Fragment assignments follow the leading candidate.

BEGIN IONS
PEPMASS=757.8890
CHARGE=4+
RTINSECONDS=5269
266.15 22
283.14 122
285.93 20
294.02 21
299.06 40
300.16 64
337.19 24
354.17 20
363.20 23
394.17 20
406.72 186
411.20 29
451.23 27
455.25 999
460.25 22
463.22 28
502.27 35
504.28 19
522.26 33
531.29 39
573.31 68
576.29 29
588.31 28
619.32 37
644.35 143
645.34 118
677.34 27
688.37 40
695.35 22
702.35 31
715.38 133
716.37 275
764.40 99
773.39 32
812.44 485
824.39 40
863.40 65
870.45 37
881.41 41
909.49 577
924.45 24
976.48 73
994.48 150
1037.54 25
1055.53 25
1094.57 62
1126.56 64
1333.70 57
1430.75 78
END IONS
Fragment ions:
266.15 internal-PPA
283.14 internal-PAN
300.16 b3
337.19 internal-PPAA
354.17 internal-PANA
363.20 internal-PPPA
406.72 y8²⁺
411.20 internal-PANAG
451.23 internal-PPAAGG
455.25 y9²⁺
460.25 internal-PPPPA
463.22 b4
502.27 y4
531.29 internal-PPPPAA
573.31 y5
576.29 b5
644.35 y6
715.38 y7
764.40 y17²⁺
812.44 y8
824.39 b7
863.40 b8-H2O
881.41 b8
909.49 y9
976.48 b9-H2O
994.48 b9
1037.54 y11
1094.57 y12
1333.70 y15
1430.75 y16
Potential peptides: {"AVEYLM[Oxidation]TGIPANAGPPPPAAGGAPPAAAQAQR": "confident"}
Modifications: oxidation on M6; Monoisotopic mass: 3027.5236 Da; Mass error: +1.1 ppm; Share of listed intensity explained: 80%; Backbone bonds with an ion: 17 of 31; Protein's organism: Chlamydomonas reinhardtii; Precursor neutral mass: 3027.527 Da; Order not shown by the fragments: A1-E3, M6-T7, P10-P15, P18-A20, G22-A23, Q29-R32

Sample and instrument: Organism of origin: Chlamydomonas reinhardtii. Sample conditions: material: soluble secretome of mating gametes; extract: SDS-PAGE gel slice, tryptic digest. The protease here was trypsin. Instrument used: Orbitrap Fusion.